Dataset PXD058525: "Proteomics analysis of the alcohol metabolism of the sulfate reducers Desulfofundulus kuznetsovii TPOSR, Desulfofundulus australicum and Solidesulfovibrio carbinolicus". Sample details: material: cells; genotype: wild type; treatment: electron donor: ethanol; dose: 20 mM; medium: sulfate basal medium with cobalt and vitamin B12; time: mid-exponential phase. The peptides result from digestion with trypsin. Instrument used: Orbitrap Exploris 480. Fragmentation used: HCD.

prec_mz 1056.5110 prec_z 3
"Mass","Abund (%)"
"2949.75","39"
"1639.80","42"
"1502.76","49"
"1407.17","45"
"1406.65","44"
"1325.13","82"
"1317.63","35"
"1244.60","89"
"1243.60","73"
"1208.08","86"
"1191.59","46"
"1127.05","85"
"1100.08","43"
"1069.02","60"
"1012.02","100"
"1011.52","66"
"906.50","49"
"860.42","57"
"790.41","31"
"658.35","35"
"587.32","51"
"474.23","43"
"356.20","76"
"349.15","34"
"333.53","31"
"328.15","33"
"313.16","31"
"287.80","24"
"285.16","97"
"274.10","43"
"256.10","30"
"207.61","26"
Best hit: AVNAYYAYDDPTALHLAQQAMAMAPDSLR (confidence 90%)
Formula: C139H211N37O44S2; Theoretical neutral mass: 3166.4852 Da; Share of listed intensity explained: 57%; Backbone bonds with an ion: 12 of 28; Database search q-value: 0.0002; From protein: Tetratricopeptide repeat protein (C3Y92_16260, A0A4P6HR59)
Peaks accounted for: 1012.02 y19++ isotope; 285.16 b3; 1208.08 y22++; 1325.13 y24++; 356.20 b4; 1243.60 y23++; 1011.52 y19++; 1069.02 y20++; 860.42 y8; 587.32 y5; 1502.76 y14; 1406.65 y25++; 1639.80 y15; 658.35 y6; 349.15 int NAY